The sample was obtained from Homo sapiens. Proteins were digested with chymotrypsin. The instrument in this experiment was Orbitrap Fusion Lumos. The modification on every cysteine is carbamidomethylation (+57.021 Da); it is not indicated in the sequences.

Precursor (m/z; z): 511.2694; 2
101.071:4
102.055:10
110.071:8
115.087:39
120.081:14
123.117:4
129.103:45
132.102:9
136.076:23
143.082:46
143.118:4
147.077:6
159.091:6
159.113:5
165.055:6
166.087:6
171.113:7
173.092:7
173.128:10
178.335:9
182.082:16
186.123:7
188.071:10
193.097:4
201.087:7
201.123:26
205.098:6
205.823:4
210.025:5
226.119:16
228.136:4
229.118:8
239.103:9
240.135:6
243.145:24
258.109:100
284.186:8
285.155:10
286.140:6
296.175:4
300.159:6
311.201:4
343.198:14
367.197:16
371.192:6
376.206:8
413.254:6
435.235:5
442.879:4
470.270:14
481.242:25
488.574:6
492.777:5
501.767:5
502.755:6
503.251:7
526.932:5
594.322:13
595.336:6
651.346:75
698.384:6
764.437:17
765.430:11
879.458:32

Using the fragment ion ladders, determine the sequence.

The neutral mass of the precursor (m/z 511.2694, 2+) is 1020.524 Da.

y series, reading in from the C-terminus, initial value water plus a proton (19.018):
y1 182.082: +163.064 = Y
y2 239.103: +57.021 = G
y3 367.197: +128.094 = K
y4 481.242: +114.045 = N
y5 594.322: +113.080 = L/I
y6 651.346: +57.024 = G
y7 764.437: +113.091 = L/I
y8 879.458: +115.021 = D
Difference between MH+ and the last y ion: 142.07 = tentatively A + A

b series, N-terminal residue first, counted from a proton (1.007):
b2 143.082: +142.075 = tentatively A + A
b3 258.109: +115.027 = D
b4 371.192: +113.083 = L/I

So far the sequence reads [142.075]DLGLNKGY, with masses in place of the unread parts. Any L could be I.

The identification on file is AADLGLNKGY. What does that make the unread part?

AA accounts for the 142.075 gap (calc. 142.074).
Total: 1020.524 Da calculated, 1020.524 Da from the precursor.

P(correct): 0.99
Peak identities: a2 (115.087), Imm-Y (136.076), b2 (143.082), internal LG-28 (143.118), internal LG (171.113), y1 (182.082), internal KG (186.123), internal DL-28 (201.123), internal LN (228.136), internal DL (229.118), y2 (239.103), internal NK (243.145), b3 (258.109), internal GLN (285.155), internal DLG (286.140), a4 (343.198), y3 (367.197), b4 (371.192), internal GLNK (413.254), y4 (481.242), precursor-17(2+) (502.755), y5 (594.322), y6 (651.346), y7 (764.437), b8-18 (765.430), y8 (879.458)